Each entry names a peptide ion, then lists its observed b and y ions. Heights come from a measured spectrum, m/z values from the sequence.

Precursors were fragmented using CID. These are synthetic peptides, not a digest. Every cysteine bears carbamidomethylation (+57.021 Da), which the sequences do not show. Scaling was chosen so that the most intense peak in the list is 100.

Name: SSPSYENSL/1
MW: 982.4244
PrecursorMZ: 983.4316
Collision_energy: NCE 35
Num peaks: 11
333.177 1 y3+
359.156 1 b4+
462.219 2 y4+
522.219 2 b5+
625.283 5 y5+
651.262 7 b6+
712.315 2 y6+
765.305 8 b7+
809.368 100 y7+
852.337 12 b8+
896.400 1 y8+

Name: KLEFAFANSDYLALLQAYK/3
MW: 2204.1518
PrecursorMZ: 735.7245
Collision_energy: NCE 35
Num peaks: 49
242.186 2 b2+
255.140 1 y4++
259.652 1 b4++
295.171 1 b5++
310.176 24 y2+
368.224 1 y6++
368.705 1 b6++
371.229 5 b3+
381.213 33 y3+
403.742 5 y7++
404.224 5 b7++
460.284 9 y8++
461.245 4 b8++
504.761 4 b9++
509.272 86 y4+
518.297 9 b4+
541.816 5 y9++
562.275 8 b10++
589.334 25 b5+
599.329 1 y10++
622.356 85 y5+
642.845 1 y11++
643.806 18 b11++
700.348 52 b12++
736.403 1 b6+
792.409 88 b14++
806.477 100 y7+
807.440 60 b7+
844.438 1 y15++
912.980 48 b16++
917.972 3 y16++
919.561 33 y8+
921.483 13 b8+
948.499 89 b17++
982.494 2 y17++
1008.515 4 b9+
1039.036 1 y18++
1082.625 9 y9+
1123.542 10 b10+
1197.651 3 y10+
1284.683 1 y11+
1286.605 11 b11+
1398.726 1 y12+
1399.689 3 b12+
1469.763 1 y13+
1470.726 2 b13+
1583.810 1 b14+
1687.869 1 y15+
1696.895 1 b15+

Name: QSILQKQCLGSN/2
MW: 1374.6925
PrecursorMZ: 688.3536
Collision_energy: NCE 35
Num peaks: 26
216.098 6 b2+
220.093 4 y2+
277.114 10 y3+
329.182 24 b3+
390.198 22 y4+
442.266 32 b4+
524.266 45 y9++
550.229 35 y5+
550.300 35 b9++
570.325 40 b5+
578.811 22 b10++
580.808 24 y10++
622.327 52 b11++
624.324 55 y11++
678.288 15 y6+
698.420 6 b6+
806.383 100 y7+
826.478 11 b7+
934.441 52 y8+
986.509 14 b8+
1047.525 40 y9+
1099.593 43 b9+
1156.614 12 b10+
1160.609 11 y10+
1243.646 1 b11+
1247.641 1 y11+

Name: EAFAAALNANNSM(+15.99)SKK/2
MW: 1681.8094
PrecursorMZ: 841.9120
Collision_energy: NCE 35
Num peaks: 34
275.208 1 y2+
348.155 7 b3+
362.240 6 y3+
419.193 5 b4+
448.219 1 y8++
490.230 11 b5+
505.240 1 y9++
509.275 4 y4+
561.267 22 b6+
596.307 10 y5+
597.301 9 y11++
632.819 15 y12++
668.338 25 y13++
674.351 24 b7+
710.350 29 y6+
741.872 22 y14++
777.391 17 y15++
788.394 18 b8+
824.393 69 y7+
859.431 8 b9+
895.430 40 y8+
973.474 4 b10+
1009.473 100 y9+
1087.517 5 b11+
1122.557 64 y10+
1174.549 2 b12+
1193.594 64 y11+
1264.631 29 y12+
1321.584 3 b13+
1335.669 6 y13+
1408.616 2 b14+
1482.737 1 y14+
1536.711 5 b15+
1553.774 1 y15+

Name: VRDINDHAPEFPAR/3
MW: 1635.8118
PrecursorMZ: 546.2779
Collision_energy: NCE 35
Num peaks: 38
172.108 1 y3++
175.119 2 y1+
186.106 1 b3++
242.648 1 b4++
245.642 1 y4++
246.156 1 y2+
256.177 1 b2+
299.669 1 b5++
310.164 1 y5++
357.182 1 b6++
358.690 25 y6++
371.204 2 b3+
394.208 5 y7++
425.712 50 b7++
461.230 67 b8++
462.738 8 y8++
484.288 1 b4+
490.277 16 y4+
509.757 1 b9++
520.251 1 y9++
574.278 2 b10++
577.273 1 y10++
598.331 2 b5+
619.320 5 y5+
633.815 4 y11++
647.812 3 b11++
691.328 2 y12++
696.339 1 b12++
713.358 16 b6+
716.373 100 y6+
731.857 4 b13++
769.379 1 y13++
787.410 12 y7+
850.417 5 b7+
921.454 11 b8+
924.469 1 y8+
1039.496 1 y9+
1147.549 1 b10+

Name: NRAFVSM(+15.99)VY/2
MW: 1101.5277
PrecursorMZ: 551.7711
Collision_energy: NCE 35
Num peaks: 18
182.081 16 y1+
245.132 1 b4++
271.151 3 b2+
281.150 27 y2+
338.182 1 b6++
342.188 2 b3+
411.700 16 b7++
428.185 4 y3+
461.234 100 b8++
489.257 8 b4+
515.217 34 y4+
588.325 36 b5+
614.285 6 y5+
675.357 5 b6+
761.354 2 y6+
822.393 45 b7+
832.391 4 y7+
921.461 32 b8+

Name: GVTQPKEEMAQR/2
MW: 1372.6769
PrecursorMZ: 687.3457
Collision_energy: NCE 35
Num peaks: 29
258.145 4 b3+
303.178 1 y2+
306.179 1 b6++
370.701 1 b7++
374.215 3 y3+
382.174 1 y6++
386.203 1 b4+
435.222 1 b8++
446.221 2 y7++
483.256 1 b5+
494.748 22 y8++
500.742 1 b9++
505.255 10 y4+
536.261 1 b10++
558.777 1 y9++
609.301 26 y10++
611.351 1 b6+
634.298 10 y5+
658.835 2 y11++
740.394 3 b7+
763.340 15 y6+
869.436 5 b8+
891.435 6 y7+
988.488 100 y8+
1000.477 1 b9+
1071.514 1 b10+
1116.547 3 y9+
1199.573 2 b11+
1217.594 2 y10+

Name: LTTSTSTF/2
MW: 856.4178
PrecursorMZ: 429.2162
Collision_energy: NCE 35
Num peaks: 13
166.086 100 y1+
215.139 10 b2+
267.134 28 y2+
316.187 4 b3+
354.166 29 y3+
403.219 46 b4+
455.214 54 y4+
504.266 24 b5+
542.246 6 y5+
591.298 9 b6+
643.293 5 y6+
692.346 24 b7+
744.341 1 y7+

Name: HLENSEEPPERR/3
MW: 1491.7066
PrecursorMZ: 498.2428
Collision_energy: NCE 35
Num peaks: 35
166.114 20 y2++
175.119 7 y1+
190.600 1 b3++
230.635 1 y3++
247.622 1 b4++
251.150 27 b2+
279.161 9 y4++
291.138 1 b5++
327.688 99 y5++
331.220 10 y2+
355.659 1 b6++
380.193 2 b3+
392.209 15 y6++
420.180 1 b7++
456.730 1 y7++
460.263 2 y3+
494.236 1 b4+
500.246 1 y8++
517.233 1 b9++
557.268 28 y9++
557.315 28 y4+
581.268 2 b5+
621.789 70 y10++
654.368 10 y5+
659.805 6 b11++
678.331 100 y11++
710.310 13 b6+
783.411 1 y6+
839.353 38 b7+
912.453 1 y7+
936.406 1 b8+
999.485 1 y8+
1033.458 1 b9+
1113.528 1 y9+
1162.501 10 b10+

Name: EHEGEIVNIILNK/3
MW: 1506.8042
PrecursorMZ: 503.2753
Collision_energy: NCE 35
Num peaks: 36
147.113 1 y1+
198.579 1 b3++
227.090 1 b4++
244.166 2 y4++
261.156 10 y2+
267.109 2 b2+
291.611 1 b5++
300.708 4 y5++
348.153 6 b6++
357.729 29 y6++
374.240 55 y3+
396.151 1 b3+
397.688 63 b7++
407.263 24 y7++
453.173 2 b4+
454.709 32 b8++
463.805 4 y8++
487.324 100 y4+
511.251 25 b9++
528.327 1 y9++
556.837 1 y10++
567.793 40 b10++
582.215 9 b5+
600.408 29 y5+
621.359 1 y11++
624.335 20 b11++
681.357 15 b12++
689.888 1 y12++
695.299 50 b6+
714.451 88 y6+
794.368 27 b7+
813.519 4 y7+
908.411 16 b8+
926.603 1 y8+
1021.495 3 b9+
1134.579 1 b10+

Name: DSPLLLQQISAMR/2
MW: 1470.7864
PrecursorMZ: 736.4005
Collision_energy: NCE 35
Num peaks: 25
300.119 1 b3+
306.159 10 y2+
353.189 1 y6++
377.197 32 y3+
413.203 8 b4+
417.219 1 y7++
464.229 48 y4+
526.287 20 b5+
530.303 1 y9++
577.313 16 y5+
635.371 100 y11++
639.371 24 b6+
678.887 4 y12++
705.371 23 y6+
767.430 8 b7+
833.430 43 y7+
895.488 10 b8+
946.514 45 y8+
1008.572 39 b9+
1059.598 16 y9+
1095.604 32 b10+
1166.642 7 b11+
1172.682 3 y10+
1269.735 1 y11+
1297.682 12 b12+

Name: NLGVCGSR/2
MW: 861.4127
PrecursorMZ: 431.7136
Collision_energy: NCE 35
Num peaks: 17
175.119 1 y1+
228.134 27 b2+
240.105 1 y4++
262.151 1 y2+
285.156 10 b3+
289.639 1 y5++
318.150 1 y6++
319.172 5 y3+
374.692 8 y7++
384.224 17 b4+
479.203 32 y4+
544.255 2 b5+
578.271 9 y5+
601.276 1 b6+
635.293 100 y6+
688.308 1 b7+
748.377 1 y7+

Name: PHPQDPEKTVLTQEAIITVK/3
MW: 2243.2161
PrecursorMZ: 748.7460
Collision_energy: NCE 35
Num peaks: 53
230.660 1 y4++
235.119 8 b2+
246.181 1 y2+
287.202 1 y5++
288.132 1 b5++
322.721 1 y6++
332.172 1 b3+
347.229 2 y3+
387.242 1 y7++
401.180 1 b7++
451.271 1 y8++
460.230 3 b4+
460.313 3 y4+
465.227 1 b8++
501.795 1 y9++
515.751 2 b9++
558.337 1 y10++
565.285 7 b10++
573.397 3 y5+
575.257 10 b5+
607.871 1 y11++
621.828 12 b11++
644.434 5 y6+
658.395 3 y12++
672.310 5 b6+
672.351 5 b12++
722.443 2 y13++
736.381 2 b13++
773.477 5 y7+
786.964 1 y14++
800.902 3 b14++
801.353 2 b7+
835.490 19 y15++
836.420 3 b15++
892.963 5 b16++
893.004 5 y16++
901.535 3 y8+
929.448 3 b8+
949.505 7 b17++
1002.583 6 y9+
1005.560 100 y18++
1030.495 1 b9+
1049.563 5 b19++
1115.667 5 y10+
1129.564 1 b10+
1214.735 1 y11+
1242.648 1 b11+
1315.783 1 y12+
1343.695 1 b12+
1443.878 1 y13+
1669.974 1 y15+
1784.918 1 b16+
1785.000 1 y16+